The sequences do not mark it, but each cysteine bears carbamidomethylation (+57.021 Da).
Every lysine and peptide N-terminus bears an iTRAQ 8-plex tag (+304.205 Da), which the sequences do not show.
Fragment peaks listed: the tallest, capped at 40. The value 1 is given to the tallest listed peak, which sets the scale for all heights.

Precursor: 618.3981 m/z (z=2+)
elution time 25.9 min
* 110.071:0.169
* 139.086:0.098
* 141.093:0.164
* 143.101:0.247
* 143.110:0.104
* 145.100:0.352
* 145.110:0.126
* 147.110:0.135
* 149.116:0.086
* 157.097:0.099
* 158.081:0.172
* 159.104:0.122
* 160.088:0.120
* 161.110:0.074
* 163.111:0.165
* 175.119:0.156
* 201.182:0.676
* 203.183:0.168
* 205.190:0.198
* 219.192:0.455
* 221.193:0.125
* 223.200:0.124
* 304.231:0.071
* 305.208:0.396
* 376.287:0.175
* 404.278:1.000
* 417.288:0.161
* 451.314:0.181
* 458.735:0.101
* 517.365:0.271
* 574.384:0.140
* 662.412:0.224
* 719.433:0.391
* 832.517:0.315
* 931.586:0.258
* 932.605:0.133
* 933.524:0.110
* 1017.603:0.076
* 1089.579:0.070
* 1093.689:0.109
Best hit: VIGPGGK - fairly confident
Intensity explained: 32%
Bond coverage: 4 of 6
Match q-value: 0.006
Species: Penaeus vannamei
Order not fixed by the main ion series: P4-G6
What each peak is:
m/z 376.287: a1
m/z 404.278: b1
m/z 451.314: y1
m/z 517.365: b2
m/z 574.384: b3
m/z 662.412: y4
m/z 719.433: y5
m/z 832.517: y6

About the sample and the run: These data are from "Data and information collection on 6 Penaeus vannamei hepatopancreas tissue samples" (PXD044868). The sample originates from Penaeus vannamei. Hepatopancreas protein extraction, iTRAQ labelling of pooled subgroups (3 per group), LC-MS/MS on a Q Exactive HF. Recorded for this sample: material: hepatopancreas; treatment: white spot syndrome virus infection; time: 12 h post infection. Digest: trypsin. The experiment used Q Exactive HF as its mass spectrometer.